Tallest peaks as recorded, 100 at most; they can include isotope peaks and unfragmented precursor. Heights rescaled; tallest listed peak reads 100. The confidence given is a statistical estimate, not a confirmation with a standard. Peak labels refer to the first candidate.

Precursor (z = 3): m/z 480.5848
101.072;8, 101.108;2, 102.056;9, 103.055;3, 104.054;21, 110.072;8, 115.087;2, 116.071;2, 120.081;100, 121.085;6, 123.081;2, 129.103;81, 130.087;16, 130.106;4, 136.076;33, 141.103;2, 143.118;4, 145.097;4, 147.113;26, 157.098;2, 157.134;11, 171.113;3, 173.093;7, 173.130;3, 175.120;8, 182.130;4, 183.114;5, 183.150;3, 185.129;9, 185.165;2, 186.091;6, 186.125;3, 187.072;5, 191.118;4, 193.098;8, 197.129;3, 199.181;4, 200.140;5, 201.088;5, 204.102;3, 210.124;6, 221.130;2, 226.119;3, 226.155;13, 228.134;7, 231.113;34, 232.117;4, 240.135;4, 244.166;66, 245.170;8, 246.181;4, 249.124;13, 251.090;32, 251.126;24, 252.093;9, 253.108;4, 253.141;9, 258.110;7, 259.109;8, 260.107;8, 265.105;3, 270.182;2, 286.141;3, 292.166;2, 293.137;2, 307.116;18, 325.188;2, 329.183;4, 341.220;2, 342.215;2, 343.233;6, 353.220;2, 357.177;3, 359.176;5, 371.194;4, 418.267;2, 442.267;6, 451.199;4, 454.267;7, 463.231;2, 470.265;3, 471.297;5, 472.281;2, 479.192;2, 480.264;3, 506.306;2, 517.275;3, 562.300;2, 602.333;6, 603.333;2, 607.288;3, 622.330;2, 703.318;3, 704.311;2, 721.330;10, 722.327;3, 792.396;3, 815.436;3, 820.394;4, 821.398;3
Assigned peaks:
120.081: imm(F)
129.103: y(1)-H2O
244.166: y(2)
136.076: imm(Y)
147.113: y(1)
104.054: imm(M)
130.087: y(1)-NH3
249.124: a(2)
226.155: y(2)-H2O
721.330: b(6)-H2O
102.056: a(1)
101.072: imm(Q)
260.107: internal MQ
259.109: b(2)-H2O
245.170: y(2) isotope
454.267: y(4)-NH3
228.134: internal QV
343.233: y(3)
602.333: y(5)
121.085: imm(F) isotope
471.297: y(4)
200.140: internal QV-CO
359.176: internal VMQ
130.106: y(1)-H2O isotope
820.394: b(7)-H2O
197.129: internal VP
607.288: b(5)-H2O
821.398: b(7)-H2O isotope
722.327: b(6)-H2O isotope
815.436: y(7)
342.215: internal KNV
603.333: y(5) isotope
463.231: internal GYKN
101.108: imm(K)
472.281: y(8)^2
292.166: internal YK
325.188: internal QVP
Top hit: EFGYKNVMQVPK
Match probability: 99%
Competing matches: none
Molecular formula: C66H102N16O18S
Theoretical neutral mass: 1438.7279 Da
Matched intensity: 60%
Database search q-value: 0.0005
From protein: Large ribosomal subunit protein uL5 (rplE, A0A0K2G9J7)
Species: Nitrospira moscoviensis
Observed mass: 1438.733 Da

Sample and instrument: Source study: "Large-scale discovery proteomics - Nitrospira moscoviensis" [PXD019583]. The sample was obtained from Nitrospira moscoviensis. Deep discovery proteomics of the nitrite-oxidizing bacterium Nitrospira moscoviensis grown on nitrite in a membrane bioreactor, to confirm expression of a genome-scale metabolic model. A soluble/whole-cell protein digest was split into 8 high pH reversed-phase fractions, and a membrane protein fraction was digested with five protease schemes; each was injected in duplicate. Sample conditions: strain: M-1; genome: NZ_CP011801.1; material: cells; medium: NOB mineral salts medium with nitrite; setting: membrane bioreactor, steady state; extract: membrane protein fraction (DDM solubilised). Enzyme used for proteolysis: trypsin. Acquired on Q Exactive.